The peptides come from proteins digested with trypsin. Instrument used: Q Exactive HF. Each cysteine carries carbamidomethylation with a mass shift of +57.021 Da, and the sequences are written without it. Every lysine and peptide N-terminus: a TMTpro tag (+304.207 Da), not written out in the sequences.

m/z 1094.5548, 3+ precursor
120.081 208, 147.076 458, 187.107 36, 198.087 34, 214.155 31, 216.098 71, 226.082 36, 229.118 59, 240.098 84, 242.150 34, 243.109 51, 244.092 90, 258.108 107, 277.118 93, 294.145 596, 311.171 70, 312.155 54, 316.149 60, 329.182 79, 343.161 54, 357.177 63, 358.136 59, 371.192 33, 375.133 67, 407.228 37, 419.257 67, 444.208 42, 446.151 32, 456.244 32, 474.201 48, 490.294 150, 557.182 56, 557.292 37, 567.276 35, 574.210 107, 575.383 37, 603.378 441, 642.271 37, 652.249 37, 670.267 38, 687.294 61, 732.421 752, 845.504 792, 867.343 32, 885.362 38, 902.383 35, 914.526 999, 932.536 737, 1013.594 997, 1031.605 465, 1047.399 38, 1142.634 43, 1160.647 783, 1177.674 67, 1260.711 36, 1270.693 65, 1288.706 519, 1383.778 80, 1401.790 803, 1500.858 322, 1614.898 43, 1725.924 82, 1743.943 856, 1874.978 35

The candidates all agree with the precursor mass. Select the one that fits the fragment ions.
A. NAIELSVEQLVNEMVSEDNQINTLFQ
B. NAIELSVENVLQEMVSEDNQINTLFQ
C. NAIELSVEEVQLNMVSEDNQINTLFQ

A. Tally of matched b and y ions: 17 for A, 14 for B and 13 for C.

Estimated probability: 0.99
Matched peaks: b6-H2O at 914.526, b7-H2O at 1013.594, b13 at 1743.943, b10 at 1401.790, b5 at 845.504, b8 at 1160.647, b4 at 732.421, b6 at 932.536, y2 at 294.145, b9 at 1288.706, b7 at 1031.605, y1 at 147.076, b3 at 603.378, b11 at 1500.858, immonium F at 120.081, b2 at 490.294, int EQ at 258.108, y2-NH3 at 277.118, int NE at 244.092, int EQ-H2O at 240.098, b13-H2O at 1725.924, b10-H2O at 1383.778, int INT at 329.182, int NT at 216.098, int INT-H2O at 311.171, int NEM at 375.133, b1 at 419.257, b9-H2O at 1270.693, int VEQ at 357.177, int SVE at 316.149, int DNQ at 358.136, int VE at 229.118, int VNE at 343.161, int NQ at 243.109, int VNEM at 474.201, b8-H2O at 1142.634, b12 at 1614.898, int SVEQ at 444.208, y3 at 407.228, a3 at 575.383, a9 at 1260.711, int SV at 187.107, int NE-H2O at 226.082, b14 at 1874.978, int QL at 242.150, int NT-H2O at 198.087, int EQL at 371.192, int SEDN at 446.151, int LVNE at 456.244, int QL-CO at 214.155